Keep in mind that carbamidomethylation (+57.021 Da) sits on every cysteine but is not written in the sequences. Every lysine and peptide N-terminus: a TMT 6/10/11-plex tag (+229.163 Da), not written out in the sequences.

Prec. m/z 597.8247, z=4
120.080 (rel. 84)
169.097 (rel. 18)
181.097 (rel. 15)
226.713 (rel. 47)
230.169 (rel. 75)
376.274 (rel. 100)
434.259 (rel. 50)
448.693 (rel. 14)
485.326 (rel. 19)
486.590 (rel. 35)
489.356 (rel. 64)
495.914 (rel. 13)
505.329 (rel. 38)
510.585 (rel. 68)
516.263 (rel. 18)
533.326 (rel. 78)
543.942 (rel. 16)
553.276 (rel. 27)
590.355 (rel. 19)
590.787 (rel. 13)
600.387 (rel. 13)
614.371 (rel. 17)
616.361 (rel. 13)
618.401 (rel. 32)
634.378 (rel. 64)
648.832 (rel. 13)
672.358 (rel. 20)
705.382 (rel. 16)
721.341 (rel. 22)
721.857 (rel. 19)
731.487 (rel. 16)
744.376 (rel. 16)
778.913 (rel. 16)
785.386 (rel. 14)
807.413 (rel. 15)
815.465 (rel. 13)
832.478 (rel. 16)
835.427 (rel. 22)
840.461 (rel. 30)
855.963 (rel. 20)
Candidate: FGVTPTFLVNADQLEIK and a calcium ion in place of two protons (+37.947 Da), position not fixed by the fragments
Estimated probability: 0.90
Precursor neutral mass: 2387.270 Da
Peak assignments: imm F at 120.080, cleaved tag at 230.169, y1 at 376.274, b2 at 434.259, y2 at 489.356, a3 at 505.329, b3 at 533.326, y8-NH3^2 at 590.787, y3-H2O at 600.387, b4-H2O at 616.361, y3 at 618.401, b4 at 634.378, y9^2 at 648.832, y10^2 at 705.382, y4 at 731.487, y11^2 at 778.913, b6 at 832.478

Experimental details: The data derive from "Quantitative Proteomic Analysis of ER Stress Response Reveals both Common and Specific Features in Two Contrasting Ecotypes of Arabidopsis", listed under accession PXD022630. Taxonomy: Arabidopsis thaliana. Conditions of this sample: material: whole seedlings. Cleavage enzyme: trypsin. Fragmentation by HCD; spectra measured on Q Exactive.